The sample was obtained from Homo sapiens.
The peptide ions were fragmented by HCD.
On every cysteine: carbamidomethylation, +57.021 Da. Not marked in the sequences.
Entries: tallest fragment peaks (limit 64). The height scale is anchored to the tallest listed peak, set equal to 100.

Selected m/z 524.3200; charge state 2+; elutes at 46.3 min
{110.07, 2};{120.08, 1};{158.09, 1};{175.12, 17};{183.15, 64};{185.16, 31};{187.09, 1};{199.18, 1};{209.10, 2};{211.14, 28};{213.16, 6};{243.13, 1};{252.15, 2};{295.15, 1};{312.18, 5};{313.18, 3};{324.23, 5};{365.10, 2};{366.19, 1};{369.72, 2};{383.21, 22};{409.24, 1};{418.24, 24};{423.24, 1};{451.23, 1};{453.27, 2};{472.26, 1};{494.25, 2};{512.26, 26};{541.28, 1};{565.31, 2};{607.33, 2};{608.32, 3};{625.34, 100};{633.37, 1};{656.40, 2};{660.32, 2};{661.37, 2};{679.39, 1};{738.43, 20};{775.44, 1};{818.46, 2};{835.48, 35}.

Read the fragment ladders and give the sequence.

Precursor m/z = 524.3200, charge = 2+, neutral mass = 1046.625 Da.

y series, read from the C-terminus, starting from water plus a proton (19.018):
y1 175.12: +156.10 = R
y2 312.18: +137.06 = H
y3 383.21: +71.03 = A
y4 512.26: +129.05 = E
y5 625.34: +113.08 = L/I
y6 738.43: +113.09 = L/I
y7 835.48: +97.05 = P
Remaining mass between the last y ion and MH+: 212.15 = a gap consistent with L/I + V

Sequence with mass gaps: {212.15}PLLEAHR. Each L may be isoleucine.

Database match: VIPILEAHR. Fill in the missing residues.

- VI: calculated 212.152, observed 212.15
Calculated mass 1046.624 Da; observed 1046.625 Da.

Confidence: almost certain, 99%
Fragment annotation: 110.07 [imm(H)] | 158.09 [y1-NH3] | 175.12 [y1] | 183.15 [internal-IP-CO] | 185.16 [a2] | 209.10 [internal-AH] | 211.14 [internal-IP] | 213.16 [b2] | 243.13 [internal-LE] | 295.15 [y2-NH3] | 312.18 [y2] | 313.18 [y5++] | 324.23 [internal-IPI] | 366.19 [y3-NH3] | 369.72 [y6++] | 383.21 [y3] | 409.24 [y7-H2O++] | 418.24 [y7++] | 451.23 [internal-LEAH] | 453.27 [internal-PILE] | 494.25 [y4-H2O] | 512.26 [y4] | 607.33 [y5-H2O] | 608.32 [y5-NH3] | 625.34 [y5] | 661.37 [internal-PILEAH] | 738.43 [y6] | 818.46 [y7-NH3] | 835.48 [y7]